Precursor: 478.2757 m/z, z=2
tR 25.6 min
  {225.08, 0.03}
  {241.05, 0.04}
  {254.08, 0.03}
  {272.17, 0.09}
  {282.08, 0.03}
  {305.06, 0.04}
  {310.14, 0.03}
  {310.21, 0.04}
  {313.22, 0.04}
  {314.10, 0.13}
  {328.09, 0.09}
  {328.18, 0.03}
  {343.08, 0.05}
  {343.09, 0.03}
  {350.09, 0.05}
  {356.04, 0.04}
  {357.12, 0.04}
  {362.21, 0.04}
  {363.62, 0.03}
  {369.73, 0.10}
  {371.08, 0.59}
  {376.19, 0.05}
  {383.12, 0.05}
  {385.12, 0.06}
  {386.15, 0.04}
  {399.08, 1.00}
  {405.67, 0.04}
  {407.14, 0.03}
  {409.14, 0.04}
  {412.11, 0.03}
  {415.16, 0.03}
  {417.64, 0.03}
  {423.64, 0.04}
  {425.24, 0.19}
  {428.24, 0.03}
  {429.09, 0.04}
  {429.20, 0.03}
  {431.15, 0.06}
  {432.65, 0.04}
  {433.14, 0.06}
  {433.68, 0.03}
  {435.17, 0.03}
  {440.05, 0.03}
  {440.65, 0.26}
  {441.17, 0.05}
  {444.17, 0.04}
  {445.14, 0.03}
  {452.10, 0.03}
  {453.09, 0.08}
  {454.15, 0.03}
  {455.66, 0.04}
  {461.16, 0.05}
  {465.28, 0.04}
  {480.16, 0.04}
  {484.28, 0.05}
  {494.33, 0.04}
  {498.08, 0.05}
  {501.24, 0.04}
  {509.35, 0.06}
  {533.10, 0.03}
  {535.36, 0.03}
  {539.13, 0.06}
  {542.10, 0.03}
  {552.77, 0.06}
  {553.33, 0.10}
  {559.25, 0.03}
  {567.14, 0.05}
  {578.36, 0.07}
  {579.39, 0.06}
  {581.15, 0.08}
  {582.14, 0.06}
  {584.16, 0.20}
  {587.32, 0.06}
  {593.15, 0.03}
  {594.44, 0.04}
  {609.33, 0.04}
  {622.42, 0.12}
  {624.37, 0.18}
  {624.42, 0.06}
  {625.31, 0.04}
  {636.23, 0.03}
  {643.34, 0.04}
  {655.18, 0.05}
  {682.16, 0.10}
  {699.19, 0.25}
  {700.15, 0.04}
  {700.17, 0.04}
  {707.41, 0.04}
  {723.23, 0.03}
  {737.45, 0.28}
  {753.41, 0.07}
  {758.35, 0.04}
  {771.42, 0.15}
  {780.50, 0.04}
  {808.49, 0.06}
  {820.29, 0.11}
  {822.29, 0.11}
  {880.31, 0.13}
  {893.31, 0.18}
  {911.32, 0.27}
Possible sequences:
#1 AIKPVIDAE (80%)
Assignments:
| m/z | ion |
|---|---|
| 313.22 | b3 |
| 429.20 | y4-H2O |
| 509.35 | b5 |
| 594.44 | a6 |
| 622.42 | b6 |
| 625.31 | y6-H2O |
| 643.34 | y6 |
| 737.45 | b7 |
| 753.41 | y7-H2O |
| 771.42 | y7 |
| 780.50 | a8 |
| 808.49 | b8 |

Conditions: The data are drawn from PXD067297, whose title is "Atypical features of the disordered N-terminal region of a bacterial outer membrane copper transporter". Sample from Caulobacter vibrioides NA1000. Conditions of this sample: strain: NA1000; medium: PYE. Proteolysis was carried out with trypsin. Tandem mass spectra were obtained on timsTOF Pro.